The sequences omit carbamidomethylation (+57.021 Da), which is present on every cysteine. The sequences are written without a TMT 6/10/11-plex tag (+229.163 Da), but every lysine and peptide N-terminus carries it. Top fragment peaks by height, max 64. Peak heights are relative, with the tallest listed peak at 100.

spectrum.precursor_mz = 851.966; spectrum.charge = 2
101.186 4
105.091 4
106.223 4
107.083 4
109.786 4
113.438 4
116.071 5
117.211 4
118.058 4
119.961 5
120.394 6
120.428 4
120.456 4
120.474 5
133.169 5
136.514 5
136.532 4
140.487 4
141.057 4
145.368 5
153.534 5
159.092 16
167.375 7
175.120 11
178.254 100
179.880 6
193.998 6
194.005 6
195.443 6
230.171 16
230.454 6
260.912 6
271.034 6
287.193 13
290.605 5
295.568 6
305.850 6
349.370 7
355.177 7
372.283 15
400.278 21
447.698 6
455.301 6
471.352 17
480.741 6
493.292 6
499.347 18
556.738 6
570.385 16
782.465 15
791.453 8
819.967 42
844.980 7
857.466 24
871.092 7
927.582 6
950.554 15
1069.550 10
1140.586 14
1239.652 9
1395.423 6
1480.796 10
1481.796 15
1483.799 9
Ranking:
  GLVAM[Oxidation]EPAWITNR [0.99]
Elemental formula: C73[13C]4H124N19[15N]O21S
Intensity explained: 44%
Backbone bonds with an ion: 6 of 12
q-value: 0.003
Residues the ladder does not order: M5-E6, P7-N12
Peak labels: {"819.967": "prec-CH4SO++", "857.466": "y7+", "400.278": "b2+", "499.347": "b3+", "471.352": "a3+", "159.092": "immonium W", "230.171": "cleaved tag", "570.385": "b4+", "782.465": "b6-CH4SO+", "372.283": "a2+", "950.554": "b8-CH4SO+", "1140.586": "y10-CH4SO+", "287.193": "b1+", "175.120": "y1+", "1069.550": "y9-CH4SO+", "1239.652": "y11-CH4SO+", "355.177": "internal-PAW"}

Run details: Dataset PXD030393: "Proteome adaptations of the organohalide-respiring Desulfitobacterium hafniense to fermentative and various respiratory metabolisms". Sample: Desulfitobacterium hafniense DCB-2. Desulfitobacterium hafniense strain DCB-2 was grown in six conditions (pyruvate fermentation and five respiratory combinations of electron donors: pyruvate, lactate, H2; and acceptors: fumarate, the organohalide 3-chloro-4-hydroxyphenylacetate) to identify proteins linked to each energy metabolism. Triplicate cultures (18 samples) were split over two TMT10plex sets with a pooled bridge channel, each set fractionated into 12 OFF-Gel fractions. Experimental condition: strain: DCB-2; material: cells; extract: OFF-Gel peptide fraction; fraction: 06. The proteins were cleaved with trypsin. Note that the data were acquired on Orbitrap Fusion Lumos with HCD fragmentation.